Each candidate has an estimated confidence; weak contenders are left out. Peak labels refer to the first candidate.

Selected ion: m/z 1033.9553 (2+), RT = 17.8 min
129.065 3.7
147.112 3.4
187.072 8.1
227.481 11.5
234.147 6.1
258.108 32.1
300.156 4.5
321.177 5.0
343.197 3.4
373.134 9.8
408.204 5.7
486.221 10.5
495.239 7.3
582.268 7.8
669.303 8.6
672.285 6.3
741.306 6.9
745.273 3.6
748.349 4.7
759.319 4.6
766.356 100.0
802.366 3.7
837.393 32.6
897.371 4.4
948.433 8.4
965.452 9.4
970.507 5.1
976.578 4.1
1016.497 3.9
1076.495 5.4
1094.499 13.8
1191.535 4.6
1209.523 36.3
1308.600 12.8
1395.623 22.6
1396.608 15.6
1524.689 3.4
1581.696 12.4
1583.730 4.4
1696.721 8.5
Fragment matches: 147.112: y1, 234.147: y2, 321.177: y3, 408.204: y4, 495.239: y5, 582.268: y6, 669.303: y7, 766.356: y8, 837.393: y9, 965.452: y10, 1094.499: y11, 1209.523: y12, 1308.600: y13, 1395.623: y14, 1524.689: y15, 1581.696: y16, 1696.721: y17, 129.065: b2, 258.108: b3, 486.221: b5, 672.285: b7, 759.319: b8, 748.349: y8-H2O, 948.433: y10-NH3, 1076.495: y11-H2O, 1191.535: y12-H2O, 741.306: b8-H2O, 187.072: int GE, 300.156: int GEL, 373.134: int DEQ
Possible peptides:
#1 AGELDGESVDEQAPSSSSSSK - 99%
Molecular formula: C81H131N23O40; Explained intensity: 87%; Precursor neutral mass: 2065.896 Da; Stretches of unproven order: A1-G2

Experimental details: The biological material was derived from Bos taurus. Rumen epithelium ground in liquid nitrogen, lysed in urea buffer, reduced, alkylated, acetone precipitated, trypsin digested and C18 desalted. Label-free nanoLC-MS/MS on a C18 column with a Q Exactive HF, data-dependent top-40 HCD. Recorded for this sample: strain: Holstein; material: rumen epithelium. The protein sample was treated with trypsin for digestion. Fragmentation was carried out by HCD, with Q Exactive HF as the instrument.